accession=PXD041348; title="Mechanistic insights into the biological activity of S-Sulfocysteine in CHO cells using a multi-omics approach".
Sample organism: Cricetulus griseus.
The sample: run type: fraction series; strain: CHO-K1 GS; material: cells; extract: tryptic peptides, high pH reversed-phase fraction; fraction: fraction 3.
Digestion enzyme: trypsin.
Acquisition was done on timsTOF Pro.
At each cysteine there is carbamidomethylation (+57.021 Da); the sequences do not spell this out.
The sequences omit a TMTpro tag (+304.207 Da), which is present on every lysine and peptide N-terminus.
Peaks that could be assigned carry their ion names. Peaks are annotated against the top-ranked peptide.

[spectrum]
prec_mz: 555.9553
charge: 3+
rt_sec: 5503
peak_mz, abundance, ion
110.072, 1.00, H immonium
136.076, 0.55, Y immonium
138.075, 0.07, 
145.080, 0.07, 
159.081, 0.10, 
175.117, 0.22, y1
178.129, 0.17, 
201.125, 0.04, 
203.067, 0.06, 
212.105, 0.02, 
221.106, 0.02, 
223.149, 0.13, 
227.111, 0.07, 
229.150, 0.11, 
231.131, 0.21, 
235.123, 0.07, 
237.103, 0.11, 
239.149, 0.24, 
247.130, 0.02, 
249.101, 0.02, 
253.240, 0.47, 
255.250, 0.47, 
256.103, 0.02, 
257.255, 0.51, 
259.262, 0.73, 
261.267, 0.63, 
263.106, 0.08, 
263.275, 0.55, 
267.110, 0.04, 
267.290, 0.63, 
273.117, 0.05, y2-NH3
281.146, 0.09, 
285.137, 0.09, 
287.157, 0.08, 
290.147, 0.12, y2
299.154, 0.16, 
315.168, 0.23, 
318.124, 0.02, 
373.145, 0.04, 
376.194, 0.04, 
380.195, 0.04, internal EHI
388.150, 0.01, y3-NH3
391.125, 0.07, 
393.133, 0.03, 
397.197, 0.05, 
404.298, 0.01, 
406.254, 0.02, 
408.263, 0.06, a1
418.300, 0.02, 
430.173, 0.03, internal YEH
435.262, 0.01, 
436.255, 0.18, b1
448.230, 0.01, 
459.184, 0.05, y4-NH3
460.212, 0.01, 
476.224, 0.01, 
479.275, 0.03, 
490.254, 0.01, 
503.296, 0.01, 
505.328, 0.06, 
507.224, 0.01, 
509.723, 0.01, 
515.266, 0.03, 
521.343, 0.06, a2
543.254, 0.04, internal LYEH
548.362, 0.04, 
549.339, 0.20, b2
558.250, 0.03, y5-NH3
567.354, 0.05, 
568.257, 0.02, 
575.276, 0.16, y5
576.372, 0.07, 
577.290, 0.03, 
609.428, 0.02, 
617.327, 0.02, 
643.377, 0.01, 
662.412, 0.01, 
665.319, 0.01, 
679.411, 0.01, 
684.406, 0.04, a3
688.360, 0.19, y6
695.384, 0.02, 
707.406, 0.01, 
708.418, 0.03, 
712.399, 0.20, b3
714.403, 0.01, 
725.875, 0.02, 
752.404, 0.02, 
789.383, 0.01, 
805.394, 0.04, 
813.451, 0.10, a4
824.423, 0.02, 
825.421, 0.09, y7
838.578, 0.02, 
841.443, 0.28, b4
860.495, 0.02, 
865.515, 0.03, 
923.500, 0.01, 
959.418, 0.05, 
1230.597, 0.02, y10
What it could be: {"MLYEHIVADDR": 0.99}
PTMs: only the fixed ones
Elemental formula: C67[13C]7H117N17[15N]2O22S
Matched intensity: 33%
Measured neutral mass: 1664.844 Da
Order taken from the database: V7-D9